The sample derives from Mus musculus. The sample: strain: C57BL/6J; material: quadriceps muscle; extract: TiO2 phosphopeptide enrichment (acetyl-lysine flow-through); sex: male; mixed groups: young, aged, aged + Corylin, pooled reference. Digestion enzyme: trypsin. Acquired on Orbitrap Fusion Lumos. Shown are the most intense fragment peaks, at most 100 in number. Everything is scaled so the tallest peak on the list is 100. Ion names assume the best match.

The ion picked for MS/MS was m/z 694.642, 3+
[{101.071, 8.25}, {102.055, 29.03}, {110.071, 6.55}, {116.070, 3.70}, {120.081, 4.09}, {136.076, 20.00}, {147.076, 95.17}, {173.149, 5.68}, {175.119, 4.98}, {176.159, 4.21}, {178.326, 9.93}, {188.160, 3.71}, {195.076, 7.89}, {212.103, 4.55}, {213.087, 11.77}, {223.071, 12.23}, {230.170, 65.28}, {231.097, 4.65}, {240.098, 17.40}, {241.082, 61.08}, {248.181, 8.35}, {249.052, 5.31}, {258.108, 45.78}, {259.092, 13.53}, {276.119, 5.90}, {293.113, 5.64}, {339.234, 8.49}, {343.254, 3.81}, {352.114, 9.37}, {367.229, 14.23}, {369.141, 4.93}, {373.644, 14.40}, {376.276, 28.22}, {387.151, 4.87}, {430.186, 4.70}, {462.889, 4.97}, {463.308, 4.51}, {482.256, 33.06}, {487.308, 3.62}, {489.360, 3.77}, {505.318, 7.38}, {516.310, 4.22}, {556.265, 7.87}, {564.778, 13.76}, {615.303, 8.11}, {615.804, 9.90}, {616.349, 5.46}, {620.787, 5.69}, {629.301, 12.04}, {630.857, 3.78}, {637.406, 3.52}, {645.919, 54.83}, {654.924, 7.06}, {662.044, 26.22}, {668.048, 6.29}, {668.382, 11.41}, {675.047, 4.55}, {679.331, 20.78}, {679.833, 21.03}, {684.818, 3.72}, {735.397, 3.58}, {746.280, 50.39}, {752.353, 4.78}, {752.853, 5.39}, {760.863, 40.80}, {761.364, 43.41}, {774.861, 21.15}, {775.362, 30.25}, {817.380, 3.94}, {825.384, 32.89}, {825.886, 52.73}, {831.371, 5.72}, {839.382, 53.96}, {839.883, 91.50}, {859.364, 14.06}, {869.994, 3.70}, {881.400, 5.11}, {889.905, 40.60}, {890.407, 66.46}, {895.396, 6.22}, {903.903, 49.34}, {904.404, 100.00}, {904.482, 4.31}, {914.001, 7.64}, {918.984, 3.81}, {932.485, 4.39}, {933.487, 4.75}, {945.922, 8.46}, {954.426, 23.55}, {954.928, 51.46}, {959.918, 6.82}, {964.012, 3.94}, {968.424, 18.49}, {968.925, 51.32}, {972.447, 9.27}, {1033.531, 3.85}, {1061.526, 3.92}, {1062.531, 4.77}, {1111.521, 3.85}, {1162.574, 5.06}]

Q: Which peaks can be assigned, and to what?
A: 101.071 (immonium Q), 102.055 (immonium E), 110.071 (immonium H), 136.076 (immonium Y), 147.076 (y1), 230.170 (whole tag), 258.108 (y2-H2O), 259.092 (y2-NH3), 276.119 (y2), 339.234 (a1), 367.229 (b1), 373.644 (b4²⁺), 387.151 (y3-H2O), 430.186 (b5²⁺), 482.256 (b2), 556.265 (b7-NH3²⁺), 564.778 (b7²⁺), 620.787 (b8-NH3²⁺), 629.301 (b8²⁺), 684.818 (b9-NH3²⁺), 746.280 (b4), 774.861 (b10²⁺), 775.362 (b10²⁺ 13C), 831.371 (a5), 839.382 (b11²⁺), 839.883 (b11²⁺ 13C), 859.364 (b5), 895.396 (b12-NH3²⁺), 903.903 (b12²⁺), 904.404 (b12²⁺ 13C), 959.918 (b13-NH3²⁺), 968.424 (b13²⁺), 972.447 (b6), 1111.521 (b7-NH3)

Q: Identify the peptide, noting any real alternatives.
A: (tmt)-HDC(mmts)DLLREQYEEEQ
Reliability: 99%

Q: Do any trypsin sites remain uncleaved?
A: No cut occurred after R7, so the count is 1.

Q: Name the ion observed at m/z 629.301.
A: m/z 629.301 corresponds to b8²⁺, i.e. the first 8 residues (HDCDLLRE), charge 2+.

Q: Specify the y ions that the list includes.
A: y1 and y2.

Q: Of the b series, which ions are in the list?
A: b1, b2, b4, b5, b6, b7, b8, b10, b11, b12 and b13.